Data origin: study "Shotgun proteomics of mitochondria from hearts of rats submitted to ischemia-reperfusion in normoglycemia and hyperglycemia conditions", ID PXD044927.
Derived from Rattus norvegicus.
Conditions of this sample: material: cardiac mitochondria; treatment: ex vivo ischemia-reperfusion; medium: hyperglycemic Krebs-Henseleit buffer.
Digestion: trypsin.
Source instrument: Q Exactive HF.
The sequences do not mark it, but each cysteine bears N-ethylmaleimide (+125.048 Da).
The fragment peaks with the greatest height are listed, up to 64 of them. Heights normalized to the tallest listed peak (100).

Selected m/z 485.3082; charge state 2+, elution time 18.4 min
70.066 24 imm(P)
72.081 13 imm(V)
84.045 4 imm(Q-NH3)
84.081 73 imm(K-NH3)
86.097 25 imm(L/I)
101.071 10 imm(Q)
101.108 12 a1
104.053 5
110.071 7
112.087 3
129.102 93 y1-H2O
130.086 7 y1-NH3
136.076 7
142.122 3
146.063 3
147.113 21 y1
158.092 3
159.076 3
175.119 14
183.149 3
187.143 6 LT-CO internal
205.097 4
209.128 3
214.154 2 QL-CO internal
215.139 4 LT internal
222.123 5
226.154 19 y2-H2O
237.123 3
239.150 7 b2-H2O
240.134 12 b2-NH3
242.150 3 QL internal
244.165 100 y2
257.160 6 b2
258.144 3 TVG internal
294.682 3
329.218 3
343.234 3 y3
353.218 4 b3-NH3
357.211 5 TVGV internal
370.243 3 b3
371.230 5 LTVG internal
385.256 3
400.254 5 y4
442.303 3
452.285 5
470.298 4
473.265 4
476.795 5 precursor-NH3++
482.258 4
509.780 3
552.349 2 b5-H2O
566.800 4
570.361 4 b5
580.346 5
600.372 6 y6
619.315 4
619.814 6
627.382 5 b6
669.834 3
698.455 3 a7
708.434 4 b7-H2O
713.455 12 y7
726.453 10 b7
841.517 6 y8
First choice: KQLTVGVPK (99%)
Monoisotopic mass: 968.6019 Da; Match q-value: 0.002; Protein match: proton-translocating NAD(P)(+) transhydrogenase (Nnt, A0A8I6A0P0); Protein's organism: Rattus norvegicus; Observed mass: 968.602 Da; Specificity: one end was not made by the enzyme; Residues the ladder does not order: T4-V5